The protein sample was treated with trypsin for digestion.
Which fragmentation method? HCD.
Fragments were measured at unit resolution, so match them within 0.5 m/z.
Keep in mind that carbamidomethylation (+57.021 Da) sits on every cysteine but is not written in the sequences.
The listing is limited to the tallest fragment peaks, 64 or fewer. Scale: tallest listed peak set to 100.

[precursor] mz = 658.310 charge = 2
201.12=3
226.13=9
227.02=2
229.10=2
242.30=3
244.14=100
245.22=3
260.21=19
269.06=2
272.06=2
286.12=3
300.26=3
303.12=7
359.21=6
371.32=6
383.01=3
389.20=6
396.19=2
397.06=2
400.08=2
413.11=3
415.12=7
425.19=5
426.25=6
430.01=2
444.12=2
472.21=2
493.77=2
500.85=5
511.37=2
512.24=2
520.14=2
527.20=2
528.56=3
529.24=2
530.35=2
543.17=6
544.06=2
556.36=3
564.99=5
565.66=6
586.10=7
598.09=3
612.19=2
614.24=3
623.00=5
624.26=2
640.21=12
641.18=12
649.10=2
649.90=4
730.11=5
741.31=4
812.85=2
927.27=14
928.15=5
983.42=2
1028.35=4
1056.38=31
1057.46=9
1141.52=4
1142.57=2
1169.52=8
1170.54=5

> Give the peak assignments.
260.21 y2
389.20 y3
413.11 b4-NH3
586.10 b5
927.27 b8
928.15 b8 iso1
983.42 y8-NH3
1056.38 b9
1057.46 b9 iso1
1141.52 a10
1169.52 b10
1170.54 b10 iso1

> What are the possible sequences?
ADENRPEDEIK
Certainty: confident, 99%
Runners-up: none

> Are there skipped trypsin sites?
It has none.

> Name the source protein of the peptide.
Fructose-1,6-bisphosphatase class 3 (fbp, Q45597), residues 286 to 296.

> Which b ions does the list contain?
b5, b8, b9 and b10.

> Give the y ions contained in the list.
y2 and y3.